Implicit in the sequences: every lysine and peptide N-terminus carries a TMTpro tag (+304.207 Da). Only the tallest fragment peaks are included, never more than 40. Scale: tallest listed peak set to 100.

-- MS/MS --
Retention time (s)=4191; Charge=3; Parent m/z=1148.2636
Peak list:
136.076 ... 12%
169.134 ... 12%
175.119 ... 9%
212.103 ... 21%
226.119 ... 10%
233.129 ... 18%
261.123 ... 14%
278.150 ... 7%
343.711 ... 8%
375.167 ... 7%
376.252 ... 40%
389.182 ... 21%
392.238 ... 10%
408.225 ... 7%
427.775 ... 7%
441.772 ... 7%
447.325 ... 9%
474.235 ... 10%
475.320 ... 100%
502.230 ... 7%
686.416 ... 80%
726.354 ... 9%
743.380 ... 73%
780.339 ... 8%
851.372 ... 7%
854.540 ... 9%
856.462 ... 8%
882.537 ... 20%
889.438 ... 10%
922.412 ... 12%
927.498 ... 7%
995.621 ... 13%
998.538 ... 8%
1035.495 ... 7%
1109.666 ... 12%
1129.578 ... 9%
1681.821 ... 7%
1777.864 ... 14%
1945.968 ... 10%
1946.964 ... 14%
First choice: AVPNPVINPYQPAPPSGYFMAAIPQTQNR, 99%
Modified residues: only the fixed ones
Theoretical neutral mass: 3441.7828 Da
Error: -4.0 ppm
From protein: Polyadenylate-binding protein 1 (PABPC1, P11940)
Protein positions: 391-419
Protein's organism: Homo sapiens
Order not fixed by the main ion series: P3-N4, P5-V6, P9-Q11, P12-A13, P14-F19, P24-N28
Ions assigned:
- Imm-Y, 136.076
- y1, 175.119
- int PN, 212.103
- int QP, 226.119
- int PY-CO, 233.129
- int PY, 261.123
- int NPY, 375.167
- b1, 376.252
- int PYQ, 389.182
- int VPNP, 408.225
- a2, 447.325
- b2, 475.320
- int PPSGY, 502.230
- b4, 686.416
- y6-NH3, 726.354
- y6, 743.380
- a6, 854.540
- y7, 856.462
- b6, 882.537
- y16²⁺, 889.438
- y8, 927.498
- b7, 995.621
- y9, 998.538
- b8, 1109.666
- y10, 1129.578
- y16, 1777.864
- y18, 1945.968
- y18 iso1, 1946.964

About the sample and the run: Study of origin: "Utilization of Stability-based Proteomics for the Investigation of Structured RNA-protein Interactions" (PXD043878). Source organism: Homo sapiens. Conditions of this sample: strain: LNCaP; material: nuclear lysate. The digestion used trypsin. Mass spectrometer Orbitrap Exploris 480, fragmentation HCD.